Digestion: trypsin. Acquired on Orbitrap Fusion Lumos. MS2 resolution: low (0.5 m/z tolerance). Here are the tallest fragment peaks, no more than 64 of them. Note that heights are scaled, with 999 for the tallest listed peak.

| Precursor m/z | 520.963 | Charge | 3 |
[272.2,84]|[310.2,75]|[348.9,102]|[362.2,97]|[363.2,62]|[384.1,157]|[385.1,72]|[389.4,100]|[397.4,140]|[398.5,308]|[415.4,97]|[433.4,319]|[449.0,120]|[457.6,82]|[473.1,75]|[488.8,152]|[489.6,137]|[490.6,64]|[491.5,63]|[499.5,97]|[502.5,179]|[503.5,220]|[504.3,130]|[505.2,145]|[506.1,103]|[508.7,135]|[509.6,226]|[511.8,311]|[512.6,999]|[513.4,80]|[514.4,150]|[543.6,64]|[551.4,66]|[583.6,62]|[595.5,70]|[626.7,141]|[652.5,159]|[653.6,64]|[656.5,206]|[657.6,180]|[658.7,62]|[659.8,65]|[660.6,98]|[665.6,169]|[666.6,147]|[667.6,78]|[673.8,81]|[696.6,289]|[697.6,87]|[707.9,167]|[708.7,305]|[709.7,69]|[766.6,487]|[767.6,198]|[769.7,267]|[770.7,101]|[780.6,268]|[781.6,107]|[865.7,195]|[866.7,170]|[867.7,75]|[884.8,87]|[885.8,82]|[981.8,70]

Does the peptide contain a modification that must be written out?
Modifications to report: none.

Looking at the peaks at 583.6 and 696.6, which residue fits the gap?
The gap comes to 113.0. The residue that fits is leucine or isoleucine (L/I), residue mass 113.1.

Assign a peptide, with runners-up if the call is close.
1) TKQPAGIVTNQLYK, probability 99%

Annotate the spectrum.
{"310.2": "y2", "348.9": "b7++", "384.1": "y6++", "398.5": "b8++", "433.4": "y7++", "449.0": "b9++", "551.4": "y4", "583.6": "b6", "626.7": "b12++", "665.6": "y5", "696.6": "b7", "697.6": "b7 13C", "707.9": "b13++", "766.6": "y6", "767.6": "y6 13C", "865.7": "y7"}

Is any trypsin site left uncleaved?
Yes; the enzyme missed 1, after K2.

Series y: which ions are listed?
y2, y4, y5, y6 and y7.

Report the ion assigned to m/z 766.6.
m/z 766.6: y6, the last 6 residues (TNQLYK), charge 1+.

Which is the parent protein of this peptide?
assimilatory sulfite reductase (ferredoxin) (SELMODRAFT_96060, D8RKE3), residues 63 to 76 (shared; other genes: 1).